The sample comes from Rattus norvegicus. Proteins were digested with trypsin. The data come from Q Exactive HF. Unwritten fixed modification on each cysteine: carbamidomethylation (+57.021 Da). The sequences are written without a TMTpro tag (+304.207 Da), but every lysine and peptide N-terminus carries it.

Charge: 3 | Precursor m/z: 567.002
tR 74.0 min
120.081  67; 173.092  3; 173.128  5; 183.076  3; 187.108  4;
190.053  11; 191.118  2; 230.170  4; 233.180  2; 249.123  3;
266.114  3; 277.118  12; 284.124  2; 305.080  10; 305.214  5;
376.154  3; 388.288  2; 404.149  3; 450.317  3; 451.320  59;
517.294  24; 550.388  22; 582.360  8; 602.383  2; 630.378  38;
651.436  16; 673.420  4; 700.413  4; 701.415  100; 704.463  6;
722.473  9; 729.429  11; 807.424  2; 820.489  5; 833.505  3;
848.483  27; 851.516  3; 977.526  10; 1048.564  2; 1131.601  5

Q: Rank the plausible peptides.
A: {"PDLAFEATVK": "confident, 99%"}

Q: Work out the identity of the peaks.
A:
- immonium F, 120.08
- AT internal, 173.09
- FE-CO internal, 249.12
- FE internal, 277.12
- intact tag, 305.21
- y1, 451.32
- b2, 517.29
- y2, 550.39
- a3, 602.38
- b3, 630.38
- y3, 651.44
- a4, 673.42
- b4, 701.42
- y4-H2O, 704.46
- y4, 722.47
- a5, 820.49
- y5-H2O, 833.51
- b5, 848.48
- y5, 851.52
- b6, 977.53
- b7, 1048.56
- b8-H2O, 1131.60

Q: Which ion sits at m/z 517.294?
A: m/z 517.294 is identified as b2, representing the first 2 residues (PD), charge 1+.

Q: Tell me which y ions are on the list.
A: y1, y2, y3, y4 and y5.